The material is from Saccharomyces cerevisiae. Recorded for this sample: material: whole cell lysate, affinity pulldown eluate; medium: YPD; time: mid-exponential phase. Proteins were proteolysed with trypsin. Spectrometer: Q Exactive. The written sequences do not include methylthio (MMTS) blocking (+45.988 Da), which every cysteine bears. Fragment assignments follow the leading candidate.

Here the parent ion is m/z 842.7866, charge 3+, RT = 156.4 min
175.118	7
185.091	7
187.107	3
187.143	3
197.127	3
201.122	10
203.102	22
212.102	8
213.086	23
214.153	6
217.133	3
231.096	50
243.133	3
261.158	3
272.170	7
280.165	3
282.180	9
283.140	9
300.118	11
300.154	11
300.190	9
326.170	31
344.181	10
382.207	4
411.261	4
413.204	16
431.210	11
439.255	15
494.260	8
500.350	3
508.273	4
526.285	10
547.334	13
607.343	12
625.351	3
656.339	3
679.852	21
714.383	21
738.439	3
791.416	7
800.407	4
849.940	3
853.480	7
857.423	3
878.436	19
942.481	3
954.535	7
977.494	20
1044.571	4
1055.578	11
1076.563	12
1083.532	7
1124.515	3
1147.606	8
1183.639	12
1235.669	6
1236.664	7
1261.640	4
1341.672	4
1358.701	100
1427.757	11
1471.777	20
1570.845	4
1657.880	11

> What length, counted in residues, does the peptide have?
Peptide length = 23 residues.

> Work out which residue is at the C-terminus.
Arginine [R].

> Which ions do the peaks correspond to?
{"y1 +R": 175.118, "y2 +P": 272.170, "y4 +FK": 547.334, "y6 +ED": 791.416, "y7 +S": 878.436, "y8 +V": 977.494, "y9 +V": 1076.563, "y10 +A": 1147.606, "y11 +N": 1261.640, "y12 +P": 1358.701, "y12^2": 679.852, "y13 +I": 1471.777, "y14 +V": 1570.845, "y15 +S": 1657.880, "b2 +TE": 231.096, "b3 +L": 344.181, "b4 +S": 431.210, "y12-NH3": 1341.672, "b2-H2O": 213.086, "b3-H2O": 326.170, "b4-H2O": 413.204, "a2": 203.102, "int. SP": 185.091, "int. SV": 187.107, "int. LS": 201.122, "int. PN": 212.102, "int. EL": 243.133, "int. ISV-H2O": 282.180, "int. PNA": 283.140, "int. SPD": 300.118, "int. ISV": 300.190, "int. PNAV": 382.207, "int. PDII": 439.255, "int. PDIIS": 526.285, "int. PDIISV": 625.351}

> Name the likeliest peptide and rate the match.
{"TELSPDIISVIPNAVVSEDFKPR": 0.99}